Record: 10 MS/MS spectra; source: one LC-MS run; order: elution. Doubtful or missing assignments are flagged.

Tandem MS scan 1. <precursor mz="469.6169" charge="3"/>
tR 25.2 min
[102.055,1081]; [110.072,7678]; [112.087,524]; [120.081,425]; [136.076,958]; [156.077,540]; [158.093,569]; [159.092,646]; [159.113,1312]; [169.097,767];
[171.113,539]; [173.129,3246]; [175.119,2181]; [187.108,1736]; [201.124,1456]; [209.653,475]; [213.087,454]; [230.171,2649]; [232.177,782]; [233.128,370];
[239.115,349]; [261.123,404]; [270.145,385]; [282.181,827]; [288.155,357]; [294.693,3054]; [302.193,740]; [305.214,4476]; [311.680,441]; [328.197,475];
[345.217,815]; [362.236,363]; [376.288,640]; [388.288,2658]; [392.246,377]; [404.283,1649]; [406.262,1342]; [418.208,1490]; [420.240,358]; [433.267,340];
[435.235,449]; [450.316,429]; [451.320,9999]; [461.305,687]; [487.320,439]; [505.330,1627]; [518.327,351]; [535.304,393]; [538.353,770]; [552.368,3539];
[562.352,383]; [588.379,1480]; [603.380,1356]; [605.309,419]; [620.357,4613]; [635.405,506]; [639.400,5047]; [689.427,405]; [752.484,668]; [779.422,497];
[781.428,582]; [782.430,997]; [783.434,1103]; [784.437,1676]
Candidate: [+304.2071]-VTDPTHK[+304.2071] via the M+1 peak, 98%
Elemental formula: C50[13C]14H106N12[15N]4O18
Peak labels:
[102.055,1081] ?; [110.072,7678] imm H; [112.087,524] ?; [120.081,425] ?; [136.076,958] ?; [156.077,540] ?; [158.093,569] ?; [159.092,646] ?; [159.113,1312] ?; [169.097,767] ?;
[171.113,539] ?; [173.129,3246] ?; [175.119,2181] ?; [187.108,1736] ?; [201.124,1456] ?; [209.653,475] ?; [213.087,454] ?; [230.171,2649] ?; [232.177,782] ?; [233.128,370] ?;
[239.115,349] ?; [261.123,404] ?; [270.145,385] ?; [282.181,827] ?; [288.155,357] ?; [294.693,3054] y2 2+; [302.193,740] ?; [305.214,4476] tag ion; [311.680,441] ?; [328.197,475] ?;
[345.217,815] y3 2+; [362.236,363] ?; [376.288,640] a1; [388.288,2658] ?; [392.246,377] ?; [404.283,1649] b1; [406.262,1342] ?; [418.208,1490] ?; [420.240,358] ?; [433.267,340] ?;
[435.235,449] ?; [450.316,429] ?; [451.320,9999] y1; [461.305,687] ?; [487.320,439] b2-H2O; [505.330,1627] b2; [518.327,351] ?; [535.304,393] ?; [538.353,770] ?; [552.368,3539] ?;
[562.352,383] ?; [588.379,1480] y2; [603.380,1356] ?; [605.309,419] ?; [620.357,4613] b3; [635.405,506] ?; [639.400,5047] ?; [689.427,405] y3; [752.484,668] ?; [779.422,497] ?;
[781.428,582] ?; [782.430,997] ?; [783.434,1103] ?; [784.437,1676] ?

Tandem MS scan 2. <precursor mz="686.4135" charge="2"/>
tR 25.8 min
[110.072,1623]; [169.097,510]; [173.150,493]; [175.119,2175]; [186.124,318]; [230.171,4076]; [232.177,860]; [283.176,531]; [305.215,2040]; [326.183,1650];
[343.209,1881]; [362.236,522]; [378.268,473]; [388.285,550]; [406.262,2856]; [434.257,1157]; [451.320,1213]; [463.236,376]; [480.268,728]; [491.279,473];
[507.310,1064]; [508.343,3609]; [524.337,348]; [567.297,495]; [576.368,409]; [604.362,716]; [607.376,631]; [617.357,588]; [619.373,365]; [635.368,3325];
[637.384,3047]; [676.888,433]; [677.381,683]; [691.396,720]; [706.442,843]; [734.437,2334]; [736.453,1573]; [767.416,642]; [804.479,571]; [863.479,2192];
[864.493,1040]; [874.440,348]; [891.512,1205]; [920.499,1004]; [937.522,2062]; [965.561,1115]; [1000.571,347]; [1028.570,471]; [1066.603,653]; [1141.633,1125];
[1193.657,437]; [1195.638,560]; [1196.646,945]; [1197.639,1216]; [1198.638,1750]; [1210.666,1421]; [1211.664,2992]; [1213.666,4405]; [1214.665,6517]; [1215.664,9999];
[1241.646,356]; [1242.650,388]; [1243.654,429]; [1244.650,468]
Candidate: [+304.2071]-TTQVEGK[+304.2071] via the M+1 peak, 99%
Elemental formula: C47[13C]14H105N11[15N]4O19
Peak labels:
[110.072,1623] ?; [169.097,510] ?; [173.150,493] ?; [175.119,2175] ?; [186.124,318] ?; [230.171,4076] ?; [232.177,860] ?; [283.176,531] ?; [305.215,2040] tag ion; [326.183,1650] ?;
[343.209,1881] ?; [362.236,522] ?; [378.268,473] a1; [388.285,550] ?; [406.262,2856] b1; [434.257,1157] ?; [451.320,1213] y1; [463.236,376] ?; [480.268,728] ?; [491.279,473] ?;
[507.310,1064] b2; [508.343,3609] y2; [524.337,348] ?; [567.297,495] ?; [576.368,409] ?; [604.362,716] ?; [607.376,631] a3; [617.357,588] b3-H2O; [619.373,365] y3-H2O; [635.368,3325] b3;
[637.384,3047] y3; [676.888,433] ?; [677.381,683] ?; [691.396,720] ?; [706.442,843] a4; [734.437,2334] b4; [736.453,1573] y4; [767.416,642] ?; [804.479,571] ?; [863.479,2192] b5;
[864.493,1040] ?; [874.440,348] ?; [891.512,1205] ?; [920.499,1004] b6; [937.522,2062] ?; [965.561,1115] y6; [1000.571,347] ?; [1028.570,471] ?; [1066.603,653] ?; [1141.633,1125] ?;
[1193.657,437] ?; [1195.638,560] ?; [1196.646,945] ?; [1197.639,1216] ?; [1198.638,1750] ?; [1210.666,1421] ?; [1211.664,2992] ?; [1213.666,4405] ?; [1214.665,6517] ?; [1215.664,9999] ?;
[1241.646,356] ?; [1242.650,388] ?; [1243.654,429] ?; [1244.650,468] ?

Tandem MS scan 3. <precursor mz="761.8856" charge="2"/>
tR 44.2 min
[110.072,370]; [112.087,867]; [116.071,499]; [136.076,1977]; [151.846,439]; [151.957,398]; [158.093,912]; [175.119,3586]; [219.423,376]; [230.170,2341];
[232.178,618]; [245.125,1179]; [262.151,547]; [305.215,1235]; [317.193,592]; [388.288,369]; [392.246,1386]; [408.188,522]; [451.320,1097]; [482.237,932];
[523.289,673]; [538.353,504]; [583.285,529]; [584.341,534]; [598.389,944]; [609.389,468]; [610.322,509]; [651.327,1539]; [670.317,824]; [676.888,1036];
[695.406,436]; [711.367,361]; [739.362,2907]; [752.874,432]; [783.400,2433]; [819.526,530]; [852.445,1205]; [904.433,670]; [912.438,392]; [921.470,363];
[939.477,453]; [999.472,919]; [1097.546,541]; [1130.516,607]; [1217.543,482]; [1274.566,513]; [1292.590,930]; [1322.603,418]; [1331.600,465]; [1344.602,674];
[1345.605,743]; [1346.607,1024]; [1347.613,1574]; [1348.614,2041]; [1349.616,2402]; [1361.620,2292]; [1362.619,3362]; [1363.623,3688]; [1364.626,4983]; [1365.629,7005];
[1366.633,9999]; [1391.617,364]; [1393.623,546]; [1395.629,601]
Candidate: [+304.2071]-SMSELSTGYSR via the M+1 peak, 99%
Elemental formula: C57[13C]7H105N15[15N]2O23S
Peak labels:
[110.072,370] ?; [112.087,867] imm R-NH3; [116.071,499] ?; [136.076,1977] imm Y; [151.846,439] ?; [151.957,398] ?; [158.093,912] y1-NH3; [175.119,3586] y1; [219.423,376] ?; [230.170,2341] ?;
[232.178,618] ?; [245.125,1179] y2-NH3; [262.151,547] y2; [305.215,1235] tag ion; [317.193,592] ?; [388.288,369] ?; [392.246,1386] b1; [408.188,522] y3-NH3; [451.320,1097] ?; [482.237,932] y4;
[523.289,673] b2; [538.353,504] ?; [583.285,529] y5; [584.341,534] ?; [598.389,944] ?; [609.389,468] ?; [610.322,509] b3; [651.327,1539] ?; [670.317,824] y6; [676.888,1036] ?;
[695.406,436] ?; [711.367,361] a4; [739.362,2907] b4; [752.874,432] precursor-NH3 2+; [783.400,2433] y7; [819.526,530] ?; [852.445,1205] b5; [904.433,670] ?; [912.438,392] y8; [921.470,363] b6-H2O;
[939.477,453] b6; [999.472,919] y9; [1097.546,541] b8; [1130.516,607] y10; [1217.543,482] ?; [1274.566,513] ?; [1292.590,930] ?; [1322.603,418] ?; [1331.600,465] ?; [1344.602,674] ?;
[1345.605,743] ?; [1346.607,1024] ?; [1347.613,1574] ?; [1348.614,2041] ?; [1349.616,2402] ?; [1361.620,2292] ?; [1362.619,3362] ?; [1363.623,3688] ?; [1364.626,4983] ?; [1365.629,7005] ?;
[1366.633,9999] ?; [1391.617,364] ?; [1393.623,546] ?; [1395.629,601] ?

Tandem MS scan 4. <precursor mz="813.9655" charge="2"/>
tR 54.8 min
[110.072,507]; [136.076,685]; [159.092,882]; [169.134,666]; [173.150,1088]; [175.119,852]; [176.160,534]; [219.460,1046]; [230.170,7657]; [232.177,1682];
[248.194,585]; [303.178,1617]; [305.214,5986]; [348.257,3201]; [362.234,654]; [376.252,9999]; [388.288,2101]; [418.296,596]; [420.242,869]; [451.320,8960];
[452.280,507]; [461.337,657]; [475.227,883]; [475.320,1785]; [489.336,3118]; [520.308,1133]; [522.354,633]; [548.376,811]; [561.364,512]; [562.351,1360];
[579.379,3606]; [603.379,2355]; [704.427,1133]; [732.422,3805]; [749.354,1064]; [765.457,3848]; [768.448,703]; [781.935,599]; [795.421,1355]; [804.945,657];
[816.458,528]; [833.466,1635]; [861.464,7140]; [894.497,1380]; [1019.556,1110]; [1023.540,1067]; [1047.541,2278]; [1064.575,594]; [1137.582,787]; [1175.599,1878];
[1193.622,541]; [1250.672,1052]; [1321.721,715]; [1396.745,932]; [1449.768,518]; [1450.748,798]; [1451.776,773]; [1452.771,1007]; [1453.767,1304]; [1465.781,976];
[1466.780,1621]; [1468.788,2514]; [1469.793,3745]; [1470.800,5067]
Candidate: [+304.2071]-ALNEEWQK[+304.2071] via the M+1 peak, 99%
Elemental formula: C61[13C]14H118N14[15N]4O21
Peak labels:
[110.072,507] ?; [136.076,685] ?; [159.092,882] imm W; [169.134,666] ?; [173.150,1088] ?; [175.119,852] ?; [176.160,534] ?; [219.460,1046] ?; [230.170,7657] ?; [232.177,1682] ?;
[248.194,585] ?; [303.178,1617] ?; [305.214,5986] tag ion; [348.257,3201] a1; [362.234,654] ?; [376.252,9999] b1; [388.288,2101] ?; [418.296,596] ?; [420.242,869] ?; [451.320,8960] y1;
[452.280,507] ?; [461.337,657] a2; [475.227,883] ?; [475.320,1785] ?; [489.336,3118] b2; [520.308,1133] ?; [522.354,633] ?; [548.376,811] ?; [561.364,512] y2-H2O; [562.351,1360] y2-NH3;
[579.379,3606] y2; [603.379,2355] b3; [704.427,1133] a4; [732.422,3805] b4; [749.354,1064] ?; [765.457,3848] y3; [768.448,703] ?; [781.935,599] ?; [795.421,1355] ?; [804.945,657] precursor-NH3 2+;
[816.458,528] ?; [833.466,1635] a5; [861.464,7140] b5; [894.497,1380] y4; [1019.556,1110] ?; [1023.540,1067] y5; [1047.541,2278] b6; [1064.575,594] ?; [1137.582,787] y6; [1175.599,1878] b7;
[1193.622,541] ?; [1250.672,1052] y7; [1321.721,715] ?; [1396.745,932] ?; [1449.768,518] ?; [1450.748,798] ?; [1451.776,773] ?; [1452.771,1007] ?; [1453.767,1304] ?; [1465.781,976] ?;
[1466.780,1621] ?; [1468.788,2514] ?; [1469.793,3745] ?; [1470.800,5067] ?

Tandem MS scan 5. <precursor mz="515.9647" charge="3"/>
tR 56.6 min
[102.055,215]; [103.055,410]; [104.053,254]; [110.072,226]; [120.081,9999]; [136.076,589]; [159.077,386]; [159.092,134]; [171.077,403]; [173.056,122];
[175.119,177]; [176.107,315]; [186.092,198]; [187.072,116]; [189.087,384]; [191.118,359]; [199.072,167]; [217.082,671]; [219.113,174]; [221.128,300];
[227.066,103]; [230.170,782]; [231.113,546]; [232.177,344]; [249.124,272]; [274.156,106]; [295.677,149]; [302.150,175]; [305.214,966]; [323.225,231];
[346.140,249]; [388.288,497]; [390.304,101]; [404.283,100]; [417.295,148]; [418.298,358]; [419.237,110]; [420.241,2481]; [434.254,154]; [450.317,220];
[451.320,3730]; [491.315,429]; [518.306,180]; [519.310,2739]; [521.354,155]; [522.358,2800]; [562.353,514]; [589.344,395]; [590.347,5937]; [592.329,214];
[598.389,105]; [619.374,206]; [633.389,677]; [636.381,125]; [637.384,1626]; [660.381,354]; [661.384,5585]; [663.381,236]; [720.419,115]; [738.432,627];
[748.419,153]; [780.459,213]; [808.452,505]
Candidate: [+304.2071]-DVAAFTN[+0.9840]AK[+304.2071], 90%
Elemental formula: C57[13C]14H114N12[15N]4O21
Peak labels:
[102.055,215] ?; [103.055,410] ?; [104.053,254] ?; [110.072,226] ?; [120.081,9999] imm F; [136.076,589] ?; [159.077,386] N[+0.9840]A-CO internal; [159.092,134] ?; [171.077,403] ?; [173.056,122] ?;
[175.119,177] ?; [176.107,315] ?; [186.092,198] ?; [187.072,116] N[+0.9840]A internal; [189.087,384] TN[+0.9840]-CO internal; [191.118,359] AF-CO internal; [199.072,167] TN[+0.9840]-H2O internal; [217.082,671] TN[+0.9840] internal; [219.113,174] AF internal; [221.128,300] FT-CO internal;
[227.066,103] ?; [230.170,782] ?; [231.113,546] FT-H2O internal; [232.177,344] ?; [249.124,272] FT internal; [274.156,106] ?; [295.677,149] ?; [302.150,175] ?; [305.214,966] tag ion; [323.225,231] ?;
[346.140,249] ?; [388.288,497] ?; [390.304,101] ?; [404.283,100] ?; [417.295,148] ?; [418.298,358] ?; [419.237,110] ?; [420.241,2481] b1; [434.254,154] ?; [450.317,220] ?;
[451.320,3730] y1; [491.315,429] a2; [518.306,180] ?; [519.310,2739] b2; [521.354,155] ?; [522.358,2800] y2; [562.353,514] a3; [589.344,395] ?; [590.347,5937] b3; [592.329,214] ?;
[598.389,105] ?; [619.374,206] y3-H2O; [633.389,677] a4; [636.381,125] ?; [637.384,1626] y3; [660.381,354] ?; [661.384,5585] b4; [663.381,236] ?; [720.419,115] y4-H2O; [738.432,627] y4;
[748.419,153] ?; [780.459,213] a5; [808.452,505] b5

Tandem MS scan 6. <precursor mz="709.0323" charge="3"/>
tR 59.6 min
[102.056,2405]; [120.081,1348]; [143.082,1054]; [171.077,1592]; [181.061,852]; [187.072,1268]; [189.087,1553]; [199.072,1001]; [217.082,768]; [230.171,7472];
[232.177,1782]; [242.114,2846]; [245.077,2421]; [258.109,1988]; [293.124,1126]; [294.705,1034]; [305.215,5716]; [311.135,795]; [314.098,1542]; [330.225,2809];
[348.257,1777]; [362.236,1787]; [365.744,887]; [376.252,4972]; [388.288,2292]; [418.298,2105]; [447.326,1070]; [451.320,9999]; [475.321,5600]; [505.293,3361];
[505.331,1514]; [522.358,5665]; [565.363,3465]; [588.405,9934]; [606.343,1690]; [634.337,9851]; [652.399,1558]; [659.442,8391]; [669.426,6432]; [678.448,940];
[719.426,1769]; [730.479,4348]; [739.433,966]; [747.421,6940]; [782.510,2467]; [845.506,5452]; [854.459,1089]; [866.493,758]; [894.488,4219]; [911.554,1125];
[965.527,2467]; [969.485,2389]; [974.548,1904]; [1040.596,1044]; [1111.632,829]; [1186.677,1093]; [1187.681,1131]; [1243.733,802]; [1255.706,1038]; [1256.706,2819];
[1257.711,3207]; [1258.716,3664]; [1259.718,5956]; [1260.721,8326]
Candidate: [+304.2071]-LSFSDDM[+15.9949]ESNLNK[+304.2071] via the M+1 peak, 90%
Elemental formula: C78[13C]14H148N18[15N]4O32S
Peak labels:
[102.056,2405] imm E; [120.081,1348] imm F; [143.082,1054] ?; [171.077,1592] ?; [181.061,852] ?; [187.072,1268] ?; [189.087,1553] ?; [199.072,1001] ?; [217.082,768] ?; [230.171,7472] ?;
[232.177,1782] ?; [242.114,2846] ?; [245.077,2421] ?; [258.109,1988] ?; [293.124,1126] ?; [294.705,1034] ?; [305.215,5716] tag ion; [311.135,795] ?; [314.098,1542] ?; [330.225,2809] ?;
[348.257,1777] ?; [362.236,1787] ?; [365.744,887] ?; [376.252,4972] ?; [388.288,2292] ?; [418.298,2105] b1; [447.326,1070] ?; [451.320,9999] y1; [475.321,5600] ?; [505.293,3361] ?;
[505.331,1514] b2; [522.358,5665] ?; [565.363,3465] y2; [588.405,9934] ?; [606.343,1690] ?; [634.337,9851] ?; [652.399,1558] b3; [659.442,8391] ?; [669.426,6432] ?; [678.448,940] y3;
[719.426,1769] ?; [730.479,4348] ?; [739.433,966] b4; [747.421,6940] ?; [782.510,2467] ?; [845.506,5452] ?; [854.459,1089] b5; [866.493,758] ?; [894.488,4219] ?; [911.554,1125] ?;
[965.527,2467] ?; [969.485,2389] b6; [974.548,1904] ?; [1040.596,1044] ?; [1111.632,829] ?; [1186.677,1093] ?; [1187.681,1131] ?; [1243.733,802] ?; [1255.706,1038] ?; [1256.706,2819] ?;
[1257.711,3207] ?; [1258.716,3664] ?; [1259.718,5956] ?; [1260.721,8326] ?

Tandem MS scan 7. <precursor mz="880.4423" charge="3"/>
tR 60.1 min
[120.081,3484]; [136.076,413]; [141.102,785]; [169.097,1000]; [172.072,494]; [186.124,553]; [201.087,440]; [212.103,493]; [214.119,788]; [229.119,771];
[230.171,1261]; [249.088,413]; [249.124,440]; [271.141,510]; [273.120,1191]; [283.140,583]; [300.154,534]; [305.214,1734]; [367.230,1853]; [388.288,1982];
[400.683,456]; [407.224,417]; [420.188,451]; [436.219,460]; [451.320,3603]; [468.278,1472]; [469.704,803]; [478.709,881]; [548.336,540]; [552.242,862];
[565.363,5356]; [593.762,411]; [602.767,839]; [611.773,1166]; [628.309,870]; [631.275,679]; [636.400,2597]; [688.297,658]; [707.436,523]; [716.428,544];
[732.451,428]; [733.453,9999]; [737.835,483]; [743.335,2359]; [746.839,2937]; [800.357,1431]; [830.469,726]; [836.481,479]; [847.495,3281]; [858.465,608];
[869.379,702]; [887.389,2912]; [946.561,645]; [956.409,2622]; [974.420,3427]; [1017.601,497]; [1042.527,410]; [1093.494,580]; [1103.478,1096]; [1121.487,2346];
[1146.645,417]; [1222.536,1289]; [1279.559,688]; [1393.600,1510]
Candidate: [+304.2071]-YC[+57.0215]DGSSFTGNVEAVNPANK[+304.2071] via the M+1 peak, 99%
Elemental formula: C101[13C]14H178N26[15N]4O38S
Peak labels:
[120.081,3484] imm F; [136.076,413] imm Y; [141.102,785] PA-CO internal; [169.097,1000] PA internal; [172.072,494] GN internal; [186.124,553] NV-CO internal; [201.087,440] EA internal; [212.103,493] NP internal; [214.119,788] NV internal; [229.119,771] VE internal;
[230.171,1261] ?; [249.088,413] ?; [249.124,440] FT internal; [271.141,510] GNV internal; [273.120,1191] TGN internal; [283.140,583] NPA internal; [300.154,534] VEA internal; [305.214,1734] tag ion; [367.230,1853] y4 2+; [388.288,1982] ?;
[400.683,456] ?; [407.224,417] ?; [420.188,451] FTGN internal; [436.219,460] ?; [451.320,3603] y1; [468.278,1472] b1; [469.704,803] ?; [478.709,881] ?; [548.336,540] y2-NH3; [552.242,862] ?;
[565.363,5356] y2; [593.762,411] ?; [602.767,839] ?; [611.773,1166] ?; [628.309,870] b2; [631.275,679] ?; [636.400,2597] y3; [688.297,658] ?; [707.436,523] ?; [716.428,544] y4-NH3;
[732.451,428] ?; [733.453,9999] y4; [737.835,483] ?; [743.335,2359] b3; [746.839,2937] ?; [800.357,1431] b4; [830.469,726] y5-NH3; [836.481,479] ?; [847.495,3281] y5; [858.465,608] ?;
[869.379,702] b5-H2O; [887.389,2912] b5; [946.561,645] y6; [956.409,2622] b6-H2O; [974.420,3427] b6; [1017.601,497] y7; [1042.527,410] ?; [1093.494,580] a7; [1103.478,1096] b7-H2O; [1121.487,2346] b7;
[1146.645,417] y8; [1222.536,1289] b8; [1279.559,688] b9; [1393.600,1510] b10

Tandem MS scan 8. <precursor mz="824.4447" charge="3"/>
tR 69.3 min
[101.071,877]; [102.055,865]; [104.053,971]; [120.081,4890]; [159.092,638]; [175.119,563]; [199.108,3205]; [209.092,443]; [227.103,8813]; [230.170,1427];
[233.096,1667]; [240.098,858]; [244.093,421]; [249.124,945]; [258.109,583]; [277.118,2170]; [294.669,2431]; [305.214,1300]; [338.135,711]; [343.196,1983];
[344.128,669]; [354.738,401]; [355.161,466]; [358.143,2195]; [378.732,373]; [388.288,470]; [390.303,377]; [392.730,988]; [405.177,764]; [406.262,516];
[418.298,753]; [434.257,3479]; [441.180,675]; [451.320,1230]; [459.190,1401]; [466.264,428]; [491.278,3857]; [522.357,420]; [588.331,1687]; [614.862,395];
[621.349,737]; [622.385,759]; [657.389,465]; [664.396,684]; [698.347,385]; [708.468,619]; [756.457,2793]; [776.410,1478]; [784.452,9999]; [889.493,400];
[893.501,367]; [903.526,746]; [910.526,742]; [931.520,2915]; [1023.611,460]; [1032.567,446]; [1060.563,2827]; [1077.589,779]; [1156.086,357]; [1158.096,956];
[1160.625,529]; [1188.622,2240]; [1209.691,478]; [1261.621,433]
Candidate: [+304.2071]-LNEDINEEWISDK[+304.2071]TR via the M+1 peak, 90%
Elemental formula: C95[13C]14H174N24[15N]4O36
Peak labels:
[101.071,877] ?; [102.055,865] imm E; [104.053,971] ?; [120.081,4890] ?; [159.092,638] imm W; [175.119,563] y1; [199.108,3205] ?; [209.092,443] ?; [227.103,8813] ?; [230.170,1427] ?;
[233.096,1667] ?; [240.098,858] ?; [244.093,421] ?; [249.124,945] ?; [258.109,583] ?; [277.118,2170] ?; [294.669,2431] ?; [305.214,1300] tag ion; [338.135,711] ?; [343.196,1983] ?;
[344.128,669] ?; [354.738,401] y3 2+; [355.161,466] ?; [358.143,2195] ?; [378.732,373] ?; [388.288,470] ?; [390.303,377] a1; [392.730,988] ?; [405.177,764] ?; [406.262,516] ?;
[418.298,753] b1; [434.257,3479] ?; [441.180,675] ?; [451.320,1230] ?; [459.190,1401] ?; [466.264,428] ?; [491.278,3857] ?; [522.357,420] ?; [588.331,1687] ?; [614.862,395] ?;
[621.349,737] ?; [622.385,759] ?; [657.389,465] ?; [664.396,684] ?; [698.347,385] ?; [708.468,619] y3; [756.457,2793] ?; [776.410,1478] b4; [784.452,9999] ?; [889.493,400] b5;
[893.501,367] y5-NH3; [903.526,746] ?; [910.526,742] y5; [931.520,2915] ?; [1023.611,460] y6; [1032.567,446] ?; [1060.563,2827] ?; [1077.589,779] ?; [1156.086,357] ?; [1158.096,956] ?;
[1160.625,529] ?; [1188.622,2240] ?; [1209.691,478] y7; [1261.621,433] b8

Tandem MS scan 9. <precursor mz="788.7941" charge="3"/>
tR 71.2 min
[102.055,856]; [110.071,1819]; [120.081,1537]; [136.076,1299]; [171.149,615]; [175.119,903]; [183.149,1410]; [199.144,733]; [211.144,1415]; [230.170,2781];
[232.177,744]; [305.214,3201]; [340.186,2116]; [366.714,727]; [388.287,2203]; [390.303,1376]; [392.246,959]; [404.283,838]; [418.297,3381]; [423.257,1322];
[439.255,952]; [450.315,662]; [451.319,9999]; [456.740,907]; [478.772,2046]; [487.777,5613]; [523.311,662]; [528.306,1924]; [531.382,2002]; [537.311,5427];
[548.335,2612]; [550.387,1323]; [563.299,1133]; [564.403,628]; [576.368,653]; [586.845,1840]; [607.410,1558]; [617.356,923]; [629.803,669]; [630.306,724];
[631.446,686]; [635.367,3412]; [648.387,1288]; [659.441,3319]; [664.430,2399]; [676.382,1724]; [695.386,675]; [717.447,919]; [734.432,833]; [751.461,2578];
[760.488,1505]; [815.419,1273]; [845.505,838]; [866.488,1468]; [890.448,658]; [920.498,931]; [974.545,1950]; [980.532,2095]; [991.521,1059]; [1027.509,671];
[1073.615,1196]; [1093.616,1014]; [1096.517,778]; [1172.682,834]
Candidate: K[+304.2071]DSPLEVVVLNDSGGVK[+304.2071], 55% or [+304.2071]-KDSPLEVVVLNDSGGVK[+304.2071], 45%
Peak labels (top candidate):
[102.055,856] imm E; [110.071,1819] ?; [120.081,1537] ?; [136.076,1299] ?; [171.149,615] VV-CO internal; [175.119,903] ?; [183.149,1410] PL-CO internal; [199.144,733] VV internal; [211.144,1415] PL internal; [230.170,2781] ?;
[232.177,744] ?; [305.214,3201] tag ion; [340.186,2116] PLE internal; [366.714,727] b4 2+; [388.287,2203] ?; [390.303,1376] ?; [392.246,959] ?; [404.283,838] ?; [418.297,3381] ?; [423.257,1322] b5 2+;
[439.255,952] PLEV internal; [450.315,662] ?; [451.319,9999] y1; [456.740,907] ?; [478.772,2046] b6-H2O 2+; [487.777,5613] b6 2+; [523.311,662] ?; [528.306,1924] b7-H2O 2+; [531.382,2002] ?; [537.311,5427] b7 2+;
[548.335,2612] b2; [550.387,1323] y2; [563.299,1133] ?; [564.403,628] ?; [576.368,653] ?; [586.845,1840] b8 2+; [607.410,1558] y3; [617.356,923] b3-H2O; [629.803,669] ?; [630.306,724] ?;
[631.446,686] ?; [635.367,3412] b3; [648.387,1288] ?; [659.441,3319] ?; [664.430,2399] y4; [676.382,1724] ?; [695.386,675] ?; [717.447,919] ?; [734.432,833] y5-NH3; [751.461,2578] y5;
[760.488,1505] ?; [815.419,1273] ?; [845.505,838] b5; [866.488,1468] y6; [890.448,658] ?; [920.498,931] ?; [974.545,1950] b6; [980.532,2095] y7; [991.521,1059] ?; [1027.509,671] ?;
[1073.615,1196] b7; [1093.616,1014] y8; [1096.517,778] ?; [1172.682,834] b8

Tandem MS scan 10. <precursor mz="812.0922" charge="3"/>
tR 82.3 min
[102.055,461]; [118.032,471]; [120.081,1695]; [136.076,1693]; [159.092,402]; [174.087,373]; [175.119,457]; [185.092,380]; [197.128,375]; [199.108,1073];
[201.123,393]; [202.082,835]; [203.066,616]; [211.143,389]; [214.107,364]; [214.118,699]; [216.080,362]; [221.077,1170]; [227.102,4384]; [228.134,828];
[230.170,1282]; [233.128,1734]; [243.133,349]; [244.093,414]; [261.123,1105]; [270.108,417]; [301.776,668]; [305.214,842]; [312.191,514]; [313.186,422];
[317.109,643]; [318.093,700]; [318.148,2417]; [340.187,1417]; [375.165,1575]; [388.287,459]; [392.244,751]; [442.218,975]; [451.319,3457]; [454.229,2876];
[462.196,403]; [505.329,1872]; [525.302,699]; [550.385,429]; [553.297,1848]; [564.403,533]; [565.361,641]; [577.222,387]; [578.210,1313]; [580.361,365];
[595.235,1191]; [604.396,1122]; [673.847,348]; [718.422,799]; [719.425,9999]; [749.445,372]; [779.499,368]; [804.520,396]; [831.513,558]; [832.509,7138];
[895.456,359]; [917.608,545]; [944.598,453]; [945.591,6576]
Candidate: [+304.2071]-SLVDLLPEINVVAGDPYNSD, 90%
Elemental formula: C102[13C]7H173N23[15N]2O37
Peak labels:
[102.055,461] imm E; [118.032,471] ?; [120.081,1695] ?; [136.076,1693] imm Y; [159.092,402] ?; [174.087,373] NS-CO internal; [175.119,457] ?; [185.092,380] ?; [197.128,375] ?; [199.108,1073] PE-CO internal;
[201.123,393] ?; [202.082,835] NS internal; [203.066,616] y2-H2O; [211.143,389] LP internal; [214.107,364] ?; [214.118,699] NV internal; [216.080,362] ?; [221.077,1170] y2; [227.102,4384] PE internal; [228.134,828] IN internal;
[230.170,1282] ?; [233.128,1734] PY-CO internal; [243.133,349] EI internal; [244.093,414] AGD internal; [261.123,1105] PY internal; [270.108,417] GDP internal; [301.776,668] ?; [305.214,842] tag ion; [312.191,514] ?; [313.186,422] NVV internal;
[317.109,643] y3-H2O; [318.093,700] y3-NH3; [318.148,2417] ?; [340.187,1417] LPE internal; [375.165,1575] PYN internal; [388.287,459] ?; [392.244,751] b1; [442.218,975] ?; [451.319,3457] ?; [454.229,2876] PEIN internal;
[462.196,403] PYNS internal; [505.329,1872] b2; [525.302,699] ?; [550.385,429] ?; [553.297,1848] PEINV internal; [564.403,533] ?; [565.361,641] ?; [577.222,387] y5-H2O; [578.210,1313] y5-NH3; [580.361,365] ?;
[595.235,1191] y5; [604.396,1122] b3; [673.847,348] ?; [718.422,799] ?; [719.425,9999] b4; [749.445,372] ?; [779.499,368] ?; [804.520,396] ?; [831.513,558] ?; [832.509,7138] b5;
[895.456,359] ?; [917.608,545] ?; [944.598,453] ?; [945.591,6576] b6

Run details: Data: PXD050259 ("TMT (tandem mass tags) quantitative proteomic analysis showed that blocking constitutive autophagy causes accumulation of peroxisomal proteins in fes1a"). Sample organism: Arabidopsis thaliana. Conditions of this sample: material: seedlings; medium: MS solid medium. For digestion, trypsin was used. Fragmentation: HCD; instrument: Q Exactive HF.